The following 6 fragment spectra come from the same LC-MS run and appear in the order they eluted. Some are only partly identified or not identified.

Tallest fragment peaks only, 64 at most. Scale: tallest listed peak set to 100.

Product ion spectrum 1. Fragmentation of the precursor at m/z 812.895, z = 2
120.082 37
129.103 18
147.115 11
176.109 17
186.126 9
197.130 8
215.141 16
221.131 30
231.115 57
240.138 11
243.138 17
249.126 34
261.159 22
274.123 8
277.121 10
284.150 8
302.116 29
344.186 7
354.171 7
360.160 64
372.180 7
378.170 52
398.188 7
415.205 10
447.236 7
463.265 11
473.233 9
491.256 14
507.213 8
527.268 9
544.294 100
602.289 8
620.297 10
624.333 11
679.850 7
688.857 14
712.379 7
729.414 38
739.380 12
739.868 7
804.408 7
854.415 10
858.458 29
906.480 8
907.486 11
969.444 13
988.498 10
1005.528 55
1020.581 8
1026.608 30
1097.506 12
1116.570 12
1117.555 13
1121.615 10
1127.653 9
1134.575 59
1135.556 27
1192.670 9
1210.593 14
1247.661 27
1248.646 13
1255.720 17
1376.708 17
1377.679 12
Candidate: DWILQDGSADTFTR
Confidence: medium, 75%
Labelled peaks: immonium F = 120.082, a2 = 274.123, b2 = 302.116, b3 = 415.205, y8 = 854.415, y9 = 969.444, y10 = 1097.506, y11 = 1210.593

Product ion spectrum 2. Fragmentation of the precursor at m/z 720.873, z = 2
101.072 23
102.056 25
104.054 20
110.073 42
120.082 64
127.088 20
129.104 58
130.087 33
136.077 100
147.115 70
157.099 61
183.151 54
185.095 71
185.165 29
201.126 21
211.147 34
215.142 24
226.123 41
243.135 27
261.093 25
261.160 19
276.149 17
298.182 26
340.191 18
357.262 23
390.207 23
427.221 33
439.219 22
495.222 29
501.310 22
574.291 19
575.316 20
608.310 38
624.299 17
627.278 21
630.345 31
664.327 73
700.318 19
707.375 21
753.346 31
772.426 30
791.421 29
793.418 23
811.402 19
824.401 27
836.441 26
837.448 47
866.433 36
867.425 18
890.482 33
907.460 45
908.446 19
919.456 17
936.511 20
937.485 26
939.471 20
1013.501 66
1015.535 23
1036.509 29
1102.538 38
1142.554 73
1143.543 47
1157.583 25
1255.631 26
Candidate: IPQYQALFSMDK
Confidence: high, 98%
Theoretical neutral mass: 1439.7119 Da; Species: Homo sapiens
Labelled peaks: immonium Q = 101.072, immonium M = 104.054, immonium F = 120.082, y1-H2O = 129.104, y1-NH3 = 130.087, immonium Y = 136.077, y1 = 147.115, a2 = 183.151, b2 = 211.147, y11++ = 664.327, y8 = 939.471, y9 = 1102.538

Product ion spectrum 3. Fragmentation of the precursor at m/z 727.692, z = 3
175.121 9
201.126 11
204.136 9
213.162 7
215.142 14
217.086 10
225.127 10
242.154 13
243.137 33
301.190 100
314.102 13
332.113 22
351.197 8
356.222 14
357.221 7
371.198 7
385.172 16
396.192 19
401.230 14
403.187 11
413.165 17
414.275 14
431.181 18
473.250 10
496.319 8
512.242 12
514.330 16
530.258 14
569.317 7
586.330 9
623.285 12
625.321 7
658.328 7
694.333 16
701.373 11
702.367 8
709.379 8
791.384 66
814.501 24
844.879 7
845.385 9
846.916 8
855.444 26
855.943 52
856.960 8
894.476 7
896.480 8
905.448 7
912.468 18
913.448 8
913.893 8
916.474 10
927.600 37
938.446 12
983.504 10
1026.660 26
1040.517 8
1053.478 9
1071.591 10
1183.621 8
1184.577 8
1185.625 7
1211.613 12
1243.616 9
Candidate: IMGK(+43.01)ILDQGEDFPASEMTR
Confidence: very low, 35%
Alternative assignments: (+43.01)-IMGKILDQGEDFPASEMTR - very low, 5%
Too few site-determining ions to place the modification firmly.
Labelled peaks for the leading candidate: y1 = 175.121, y7++ = 396.192, b4 = 473.250, b5-NH3 = 569.317, b5 = 586.330, y5 = 623.285, y6 = 694.333, y7 = 791.384, y8 = 938.446, y9 = 1053.478, b11 = 1243.616

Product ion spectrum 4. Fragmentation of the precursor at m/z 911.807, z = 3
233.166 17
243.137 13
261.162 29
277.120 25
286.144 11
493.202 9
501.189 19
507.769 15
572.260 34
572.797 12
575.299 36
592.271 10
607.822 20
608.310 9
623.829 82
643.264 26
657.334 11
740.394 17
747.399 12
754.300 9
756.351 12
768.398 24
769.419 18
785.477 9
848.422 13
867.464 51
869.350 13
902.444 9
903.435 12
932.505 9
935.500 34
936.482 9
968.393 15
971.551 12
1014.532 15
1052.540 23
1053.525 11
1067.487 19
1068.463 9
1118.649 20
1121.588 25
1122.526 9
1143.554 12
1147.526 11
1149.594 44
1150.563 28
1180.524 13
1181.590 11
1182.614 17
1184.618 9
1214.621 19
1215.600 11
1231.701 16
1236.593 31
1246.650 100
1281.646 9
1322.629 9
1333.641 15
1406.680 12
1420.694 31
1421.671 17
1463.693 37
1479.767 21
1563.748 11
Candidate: VPSQADVAVFEAVSSPPPADLC(+57.02)HALR
Confidence: fairly high, 90%
Theoretical neutral mass: 2732.3592 Da; Species: Homo sapiens
Labelled peaks: internal ADV = 286.144, y10++ = 575.299, y11++ = 623.829, b8 = 768.398, y6 = 769.419, b9 = 867.464, b10 = 1014.532, y9 = 1052.540, y10 = 1149.594, b12 = 1214.621, y11 = 1246.650, y13 = 1420.694

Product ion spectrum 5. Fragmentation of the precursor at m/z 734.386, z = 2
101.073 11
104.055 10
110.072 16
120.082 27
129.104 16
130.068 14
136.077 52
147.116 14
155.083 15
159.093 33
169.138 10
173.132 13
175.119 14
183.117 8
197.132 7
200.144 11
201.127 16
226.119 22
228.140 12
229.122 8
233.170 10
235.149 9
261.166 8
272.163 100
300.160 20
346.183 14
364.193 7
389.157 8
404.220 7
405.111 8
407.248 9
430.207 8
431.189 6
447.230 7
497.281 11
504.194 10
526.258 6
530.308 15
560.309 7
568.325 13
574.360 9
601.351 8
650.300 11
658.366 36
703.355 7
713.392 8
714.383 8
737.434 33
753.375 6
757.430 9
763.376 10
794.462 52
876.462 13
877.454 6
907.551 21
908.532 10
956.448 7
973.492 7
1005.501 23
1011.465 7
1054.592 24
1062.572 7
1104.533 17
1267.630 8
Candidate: VTYVELLMDAEGK
Confidence: fairly high, 95%
Theoretical neutral mass: 1466.7327 Da; Species: Homo sapiens
Labelled peaks: immonium M = 104.055, y1-H2O = 129.104, immonium Y = 136.077, y1 = 147.116, a2 = 173.132, b2-H2O = 183.117, b2 = 201.127, b3-H2O = 346.183, b3 = 364.193, y4 = 404.220, y6 = 650.300, y7 = 763.376, y8 = 876.462, y9 = 1005.501, y11 = 1267.630

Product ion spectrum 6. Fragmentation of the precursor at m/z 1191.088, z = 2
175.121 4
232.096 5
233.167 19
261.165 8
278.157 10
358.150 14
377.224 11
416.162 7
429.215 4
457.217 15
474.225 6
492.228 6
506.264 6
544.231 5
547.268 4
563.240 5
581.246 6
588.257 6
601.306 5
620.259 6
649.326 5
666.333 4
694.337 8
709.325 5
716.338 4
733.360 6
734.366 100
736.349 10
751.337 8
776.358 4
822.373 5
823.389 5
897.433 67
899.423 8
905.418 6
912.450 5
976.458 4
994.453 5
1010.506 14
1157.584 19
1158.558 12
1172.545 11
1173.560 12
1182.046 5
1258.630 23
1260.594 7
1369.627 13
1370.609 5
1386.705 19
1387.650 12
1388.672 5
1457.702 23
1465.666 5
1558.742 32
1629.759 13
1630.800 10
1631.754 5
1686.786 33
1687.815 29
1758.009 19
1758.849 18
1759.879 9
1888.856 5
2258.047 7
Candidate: FISGSMAGATAQ(+0.98)TFIYPMEVMK
Confidence: fairly high, 95%
Theoretical neutral mass: 2380.1153 Da; Species: Homo sapiens
Labelled peaks: a2 = 233.167, y2 = 278.157, y3 = 377.224, internal PMEV = 457.217, b5-H2O = 474.225, y4 = 506.264, internal PMEVM = 588.257, y11++ = 694.337, y6-H2O = 716.338, y6 = 734.366, b8 = 751.337, b9 = 822.373, y7 = 897.433, b10-H2O = 905.418, b11-H2O = 976.458, b11 = 994.453, y8 = 1010.506, y9 = 1157.584, parent-H2O++ = 1182.046, y10 = 1258.630, y11-H2O = 1369.627, y11 = 1387.650, b16-H2O = 1629.759, y14 = 1630.800, y15 = 1687.815, y16 = 1758.849

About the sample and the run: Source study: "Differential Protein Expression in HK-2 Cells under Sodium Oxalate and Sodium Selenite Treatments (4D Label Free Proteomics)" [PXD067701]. Taxonomy: Homo sapiens. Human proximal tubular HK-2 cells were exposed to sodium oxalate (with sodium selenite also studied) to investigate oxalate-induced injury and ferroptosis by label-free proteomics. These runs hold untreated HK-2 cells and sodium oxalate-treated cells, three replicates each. Proteins were subjected to digestion with trypsin. Which instrument and fragmentation? Q Exactive and HCD.